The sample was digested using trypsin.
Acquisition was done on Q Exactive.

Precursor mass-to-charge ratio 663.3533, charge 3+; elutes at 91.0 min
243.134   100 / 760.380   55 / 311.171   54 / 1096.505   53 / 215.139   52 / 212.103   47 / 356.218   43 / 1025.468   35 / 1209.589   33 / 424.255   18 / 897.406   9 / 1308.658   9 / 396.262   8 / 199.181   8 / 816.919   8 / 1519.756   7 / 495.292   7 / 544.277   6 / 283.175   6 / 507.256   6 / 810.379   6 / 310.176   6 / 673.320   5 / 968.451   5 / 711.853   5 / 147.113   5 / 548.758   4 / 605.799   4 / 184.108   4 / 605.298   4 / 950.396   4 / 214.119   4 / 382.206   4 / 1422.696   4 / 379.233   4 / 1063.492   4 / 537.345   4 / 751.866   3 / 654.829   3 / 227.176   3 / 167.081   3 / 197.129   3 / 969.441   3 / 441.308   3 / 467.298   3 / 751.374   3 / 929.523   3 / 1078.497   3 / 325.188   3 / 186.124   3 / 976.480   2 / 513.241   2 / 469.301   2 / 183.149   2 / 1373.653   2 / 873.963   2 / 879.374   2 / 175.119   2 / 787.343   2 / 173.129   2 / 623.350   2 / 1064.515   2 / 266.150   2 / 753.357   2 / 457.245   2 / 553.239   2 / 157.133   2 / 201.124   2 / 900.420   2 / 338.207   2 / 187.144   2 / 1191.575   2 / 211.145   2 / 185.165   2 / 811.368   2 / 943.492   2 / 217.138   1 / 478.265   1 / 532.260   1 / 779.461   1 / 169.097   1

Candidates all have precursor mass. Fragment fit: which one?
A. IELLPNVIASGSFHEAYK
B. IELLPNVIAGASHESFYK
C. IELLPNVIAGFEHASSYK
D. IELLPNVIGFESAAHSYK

Option B. Matched b and y ion counts: 19 for A, 25 for B, 20 for C and 17 for D.

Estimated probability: 99%
Ions assigned:
m/z 147.113: y1
m/z 183.149: int(LP-CO)
m/z 184.108: int(PN-CO)
m/z 186.124: int(NV-CO)
m/z 199.181: int(LL-CO)
m/z 211.145: int(LP)
m/z 212.103: int(PN)
m/z 214.119: int(NV)
m/z 215.139: a2
m/z 227.176: int(LL)
m/z 243.134: b2
m/z 310.176: y2
m/z 311.171: int(PNV)
m/z 325.188: int(LPN)
m/z 338.207: b3-H2O
m/z 356.218: b3
m/z 424.255: int(LPNV)
m/z 441.308: a4
m/z 457.245: y3
m/z 469.301: b4
m/z 495.292: int(PNVIA)
m/z 513.241: y9++
m/z 544.277: y4
m/z 548.758: y10++
m/z 605.298: y11++
m/z 605.799: y11++ isotope
m/z 654.829: y12++
m/z 673.320: y5
m/z 711.853: y13++
m/z 751.374: y14-H2O++
m/z 751.866: y14-NH3++
m/z 760.380: y14++
m/z 779.461: b7
m/z 810.379: y6
m/z 816.919: y15++
m/z 897.406: y7
m/z 968.451: y8
m/z 1025.468: y9
m/z 1078.497: y10-H2O
m/z 1096.505: y10
m/z 1191.575: y11-H2O
m/z 1209.589: y11
m/z 1308.658: y12
m/z 1422.696: y13
m/z 1519.756: y14